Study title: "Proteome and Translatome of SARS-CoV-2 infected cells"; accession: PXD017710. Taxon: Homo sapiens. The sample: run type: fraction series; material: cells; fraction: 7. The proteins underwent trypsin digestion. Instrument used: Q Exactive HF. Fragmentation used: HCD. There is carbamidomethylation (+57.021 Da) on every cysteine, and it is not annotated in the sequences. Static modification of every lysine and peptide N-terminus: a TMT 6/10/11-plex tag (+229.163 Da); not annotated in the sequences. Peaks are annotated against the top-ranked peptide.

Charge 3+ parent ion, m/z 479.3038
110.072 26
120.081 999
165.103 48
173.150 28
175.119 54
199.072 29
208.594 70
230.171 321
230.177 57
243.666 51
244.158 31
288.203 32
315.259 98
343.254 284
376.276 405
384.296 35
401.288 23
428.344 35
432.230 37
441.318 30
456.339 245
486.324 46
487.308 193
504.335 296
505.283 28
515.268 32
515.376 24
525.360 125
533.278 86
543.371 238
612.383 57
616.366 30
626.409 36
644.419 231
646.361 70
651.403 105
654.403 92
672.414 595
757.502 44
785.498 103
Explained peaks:
* 376.276 = y1
* 504.335 = y2
* 651.403 = y3
* 343.254 = b1
* 456.339 = b2
* 543.371 = b3
* 672.414 = b4
* 785.498 = b5
* 486.324 = y2-H2O
* 487.308 = y2-NH3
* 244.158 = y2-NH3++
* 525.360 = b3-H2O
* 654.403 = b4-H2O
* 315.259 = a1
* 428.344 = a2
* 515.376 = a3
* 644.419 = a4
* 757.502 = a5
* 120.081 = imm(F)
* 230.171 = whole tag
Top hit: LISELFQK (near certain, 99%)
Calculated mass: 1434.8852 Da
Backbone bonds with an ion: 7 of 7
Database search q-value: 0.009
Source protein: Protein polybromo-1 (PBRM1, Q86U86)
Position in protein: 203-210
Protein's organism: Homo sapiens
Neutral mass: 1434.890 Da